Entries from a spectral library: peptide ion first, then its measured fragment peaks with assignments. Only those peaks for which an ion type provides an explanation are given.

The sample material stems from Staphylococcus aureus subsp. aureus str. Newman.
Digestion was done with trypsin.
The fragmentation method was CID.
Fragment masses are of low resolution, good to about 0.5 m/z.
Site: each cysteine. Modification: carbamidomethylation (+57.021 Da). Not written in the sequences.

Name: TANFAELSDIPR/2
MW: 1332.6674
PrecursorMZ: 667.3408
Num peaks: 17
272.14 32 y2
385.22 18 y3
488.31 8 b5-NH3
500.33 22 y4
587.24 41 y5
616.36 12 b6-H2O
634.32 18 b6
658.13 100 precursor-H2O 2+
700.46 38 y6
730.38 14 b7-NH3
829.47 41 y7
834.38 7 b8
900.51 59 y8
949.55 22 b9
1044.49 11 b10-H2O
1047.56 17 y9
1062.53 44 b10
Confidence: 99%

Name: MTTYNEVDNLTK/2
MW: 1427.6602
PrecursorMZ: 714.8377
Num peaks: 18
316.15 11 b3-H2O
475.37 14 y4
479.19 21 b4-H2O
548.35 8 y9 2+
590.02 100 y10-H2O 2+
594.31 8 b5-NH3
598.80 23 y10 2+
611.37 6 b5
649.53 10 y11 2+
689.45 36 y6
705.66 68 precursor-H2O 2+
818.60 25 y7
839.46 10 b7
932.56 65 y8
954.48 10 b8
1095.58 27 y9
1196.63 48 y10
1282.50 8 b11
Confidence: 99%

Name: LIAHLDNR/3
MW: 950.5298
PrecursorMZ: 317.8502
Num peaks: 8
199.13 19 a2
227.13 9 b2
289.13 4 y2
327.68 2 y5 2+
363.21 100 y6 2+
419.73 40 y7 2+
435.27 1 b4
517.28 3 y4
Confidence: 99%

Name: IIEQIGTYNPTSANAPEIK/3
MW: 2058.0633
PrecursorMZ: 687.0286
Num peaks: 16
486.39 43 y4
514.30 47 y10 2+
557.42 18 y5
597.44 100 b5
598.51 27 b5 isotope
616.04 54 b11 2+
671.42 74 y6
672.26 24 y6 isotope
732.10 39 y14 2+
737.39 17 b7-H2O
742.42 37 y7
787.58 52 b15 2+
829.49 63 y8
918.47 25 b8
973.46 19 y18 2+
1032.66 33 b9
Confidence: 99%

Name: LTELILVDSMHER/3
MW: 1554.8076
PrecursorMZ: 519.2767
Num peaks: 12
187.18 2 a2
215.13 4 b2
387.77 3 y6 2+
437.31 3 y7 2+
493.76 9 y8 2+
550.36 11 y9 2+
606.94 14 y10 2+
662.37 4 y11-H2O 2+
671.55 100 y11 2+
712.86 3 y12-H2O 2+
721.87 26 y12 2+
774.46 2 y6
Confidence: 99%